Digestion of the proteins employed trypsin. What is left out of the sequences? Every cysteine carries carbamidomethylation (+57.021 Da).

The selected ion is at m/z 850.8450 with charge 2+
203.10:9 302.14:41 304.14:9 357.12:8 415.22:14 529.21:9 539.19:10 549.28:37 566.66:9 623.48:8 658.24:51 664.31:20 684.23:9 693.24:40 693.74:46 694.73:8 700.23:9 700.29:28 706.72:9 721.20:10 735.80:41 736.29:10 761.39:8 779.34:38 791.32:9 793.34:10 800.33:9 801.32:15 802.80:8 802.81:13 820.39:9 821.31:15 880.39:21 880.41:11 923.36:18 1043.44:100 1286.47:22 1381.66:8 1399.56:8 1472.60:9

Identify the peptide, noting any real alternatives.
* TEALY[+79.9663]YTDDTAMAR | 0.99

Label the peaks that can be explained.
1043.44 is y9, 658.24 is b5, 302.14 is b3, 735.80 is y12++, 779.34 is y7, 549.28 is y5, 700.29 is y11++, 1286.47 is y10, 880.39 is y8, 664.31 is y6, 821.31 is b6, 415.22 is b4, 791.32 is y13-H2O++, 304.14 is TAM internal, 203.10 is a2, 800.33 is y13++, 1399.56 is y11

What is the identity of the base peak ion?
The identity of the m/z 1043.44 peak is y9: the last 9 residues (YTDDTAMAR), charge 1+.